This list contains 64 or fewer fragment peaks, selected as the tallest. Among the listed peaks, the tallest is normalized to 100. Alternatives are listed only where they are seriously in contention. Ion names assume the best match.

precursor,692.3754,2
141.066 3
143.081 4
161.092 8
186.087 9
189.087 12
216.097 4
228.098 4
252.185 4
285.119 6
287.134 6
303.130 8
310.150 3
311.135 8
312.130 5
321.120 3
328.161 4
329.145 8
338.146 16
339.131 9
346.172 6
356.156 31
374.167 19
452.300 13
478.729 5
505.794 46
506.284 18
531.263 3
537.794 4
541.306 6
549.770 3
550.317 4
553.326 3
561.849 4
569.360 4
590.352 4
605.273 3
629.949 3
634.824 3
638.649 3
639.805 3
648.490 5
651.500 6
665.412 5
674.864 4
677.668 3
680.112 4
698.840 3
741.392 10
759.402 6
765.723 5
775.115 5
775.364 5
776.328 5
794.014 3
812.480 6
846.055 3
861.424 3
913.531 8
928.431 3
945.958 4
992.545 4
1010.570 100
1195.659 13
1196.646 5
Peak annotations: y2 +TK[Label:2H(4)] (252.185) | y4 +TV (452.300) | y6 +NV (665.412) | y7 +F (812.480) | y8 +T (913.531) | y9 +P (1010.570) | y9^2+ (505.794) | y12 +GGA (1195.659) | b2 +ST (189.087) | b4 +GG (303.130) | b5 +A (374.167) | b3-H2O (228.098) | b4-H2O (285.119) | b5-H2O (356.156) | a2 (161.092) | a5 (346.172) | int GGA (186.087) | int TGG (216.097) | int TGGA (287.134)
Candidate peptides:
  STGGAPTFNVTVTK[Label:2H(4)] | 99%
Elemental formula: C60H94[2H]4N16O21; Calculated monoisotopic mass: 1382.7344 Da; Mass error: +1.4 ppm; Bonds covered: 8 of 13; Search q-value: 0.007; Source protein: Profilin-1 (PFN1, P07737); Protein's organism: Homo sapiens; Precursor neutral mass: 1382.736 Da

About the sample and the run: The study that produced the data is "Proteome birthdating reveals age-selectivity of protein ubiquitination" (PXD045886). organism=Homo sapiens. The study develops proteome birthdating, which barcodes proteins by their time of synthesis with NeuCode isotopic lysine labels, to measure turnover and the age distribution of ubiquitinated proteins in human cells. These two runs are vehicle (DMSO) treated replicates. Sample details: treatment: vehicle (DMSO). The protease here was trypsin. Instrument: Orbitrap Fusion Lumos (fragmentation by HCD).